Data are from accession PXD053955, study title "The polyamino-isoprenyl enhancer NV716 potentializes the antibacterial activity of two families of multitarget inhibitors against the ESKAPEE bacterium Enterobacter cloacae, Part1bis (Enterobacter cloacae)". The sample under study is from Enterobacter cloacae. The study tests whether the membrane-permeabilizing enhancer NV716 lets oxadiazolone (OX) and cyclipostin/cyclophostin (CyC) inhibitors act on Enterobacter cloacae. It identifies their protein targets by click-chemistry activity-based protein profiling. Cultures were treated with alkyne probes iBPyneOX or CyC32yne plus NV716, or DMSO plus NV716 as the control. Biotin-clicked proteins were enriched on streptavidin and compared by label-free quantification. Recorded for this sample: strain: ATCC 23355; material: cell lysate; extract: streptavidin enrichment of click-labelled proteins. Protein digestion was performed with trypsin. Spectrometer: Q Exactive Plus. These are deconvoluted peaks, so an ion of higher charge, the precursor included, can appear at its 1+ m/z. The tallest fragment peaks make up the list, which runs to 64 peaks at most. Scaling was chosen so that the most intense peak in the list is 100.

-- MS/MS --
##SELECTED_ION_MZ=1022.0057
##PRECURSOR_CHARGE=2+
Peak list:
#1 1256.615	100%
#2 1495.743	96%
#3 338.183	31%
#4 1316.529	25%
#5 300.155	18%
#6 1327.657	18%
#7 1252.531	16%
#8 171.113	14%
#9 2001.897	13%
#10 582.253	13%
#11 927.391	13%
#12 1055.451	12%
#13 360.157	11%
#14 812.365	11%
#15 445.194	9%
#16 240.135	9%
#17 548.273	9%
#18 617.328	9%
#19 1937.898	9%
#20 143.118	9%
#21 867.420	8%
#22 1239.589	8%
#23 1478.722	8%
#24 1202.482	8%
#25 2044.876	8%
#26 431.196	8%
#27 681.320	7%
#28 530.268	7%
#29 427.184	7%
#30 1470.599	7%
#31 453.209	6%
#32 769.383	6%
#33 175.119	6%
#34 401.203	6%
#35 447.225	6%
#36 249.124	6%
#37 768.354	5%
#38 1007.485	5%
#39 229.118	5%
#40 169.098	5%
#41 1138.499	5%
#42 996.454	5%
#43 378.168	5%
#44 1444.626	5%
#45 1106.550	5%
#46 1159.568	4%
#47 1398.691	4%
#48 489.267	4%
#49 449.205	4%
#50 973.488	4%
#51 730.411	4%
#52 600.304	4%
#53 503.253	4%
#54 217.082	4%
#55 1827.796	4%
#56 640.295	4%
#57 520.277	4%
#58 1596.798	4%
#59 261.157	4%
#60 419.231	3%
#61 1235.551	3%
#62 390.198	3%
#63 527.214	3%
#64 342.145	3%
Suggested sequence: AVEFTPAAPGENEIQVENK, probability 0.99
Calculated monoisotopic mass: 2041.9956 Da
Matched intensity: 59%
Bond coverage: 14 of 18
Measured neutral mass: 2041.997 Da
Labelled peaks:
* 261.157 = y2
* 390.198 = y3
* 489.267 = y4
* 617.328 = y5
* 730.411 = y6
* 973.488 = y8
* 1159.568 = y10
* 1256.615 = y11
* 1327.657 = y12
* 1398.691 = y13
* 1495.743 = y14
* 1596.798 = y15
* 171.113 = b2
* 300.155 = b3
* 447.225 = b4
* 548.273 = b5
* 600.304 = y5-NH3
* 1239.589 = y11-NH3
* 1478.722 = y14-NH3
* 530.268 = b5-H2O
* 769.383 = b8-H2O
* 143.118 = a2
* 419.231 = a4
* 520.277 = a5
* 169.098 = internal PA
* 229.118 = internal VE
* 240.135 = internal PAA
* 249.124 = internal FT
* 360.157 = internal EFT-H2O
* 378.168 = internal EFT
* 527.214 = internal PGENE
* 640.295 = internal PGENEI